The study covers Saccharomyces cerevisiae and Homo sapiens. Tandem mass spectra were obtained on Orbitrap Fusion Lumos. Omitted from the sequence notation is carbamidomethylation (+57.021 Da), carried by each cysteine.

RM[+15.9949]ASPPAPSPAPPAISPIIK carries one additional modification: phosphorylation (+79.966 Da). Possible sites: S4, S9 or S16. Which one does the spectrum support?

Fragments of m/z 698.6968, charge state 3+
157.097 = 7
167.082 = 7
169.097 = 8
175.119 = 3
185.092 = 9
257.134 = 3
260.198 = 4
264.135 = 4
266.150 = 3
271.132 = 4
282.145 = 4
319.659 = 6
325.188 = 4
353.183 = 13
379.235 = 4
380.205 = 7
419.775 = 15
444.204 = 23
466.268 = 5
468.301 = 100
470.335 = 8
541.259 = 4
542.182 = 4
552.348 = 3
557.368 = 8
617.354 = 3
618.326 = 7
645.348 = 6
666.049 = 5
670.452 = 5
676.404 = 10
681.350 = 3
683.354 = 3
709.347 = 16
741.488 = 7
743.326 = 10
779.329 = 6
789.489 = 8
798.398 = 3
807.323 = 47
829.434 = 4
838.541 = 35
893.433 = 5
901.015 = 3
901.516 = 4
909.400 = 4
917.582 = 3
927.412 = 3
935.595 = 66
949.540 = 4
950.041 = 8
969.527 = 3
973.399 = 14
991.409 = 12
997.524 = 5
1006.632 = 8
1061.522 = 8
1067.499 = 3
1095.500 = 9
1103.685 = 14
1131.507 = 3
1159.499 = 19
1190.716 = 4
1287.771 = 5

The peptide is RM[+15.9949]AS[+79.9663]PPAPSPAPPAISPIIK, with the modification on S4. Supporting ion data: b7 at 807.323, y12 at 1190.716 and y13 at 1287.771. Fit: S4, not S9. The observation of y9++ at 468.301, b7 at 807.323 and y9 at 935.595 is consistent with S4 and inconsistent with S16.

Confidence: 0.99
Peak labels:
m/z 260.198: y2 +IK
m/z 470.335: y4 +PI
m/z 557.368: y5 +S
m/z 670.452: y6 +I
m/z 741.488: y7 +A
m/z 838.541: y8 +P
m/z 419.775: y8++
m/z 935.595: y9 +P
m/z 468.301: y9++
m/z 1006.632: y10 +A
m/z 1103.685: y11 +P
m/z 552.348: y11++
m/z 1190.716: y12 +S
m/z 1287.771: y13 +P
m/z 542.182: b4
m/z 807.323: b7 +PPA
m/z 991.409: b9 +PS
m/z 1159.499: b11 +PA
m/z 917.582: y9-H2O
m/z 444.204: b4-H3PO4
m/z 541.259: b5-H3PO4
m/z 271.132: b5-H3PO4++
m/z 319.659: b6-H3PO4++
m/z 709.347: b7-H3PO4
m/z 743.326: b7-CH4SO
m/z 893.433: b9-H3PO4
m/z 927.412: b9-CH4SO
m/z 973.399: b9-H2O
m/z 1061.522: b11-H3PO4
m/z 1095.500: b11-CH4SO
m/z 779.329: a7
m/z 1131.507: a11
m/z 157.097: internal PS-CO
m/z 167.082: internal PS-H2O
m/z 169.097: internal PA
m/z 185.092: internal PS
m/z 264.135: internal PSP-H2O
m/z 266.150: internal PPA
m/z 282.145: internal PSP
m/z 353.183: internal PAPS
m/z 379.235: internal PPAI
m/z 466.268: internal PPAIS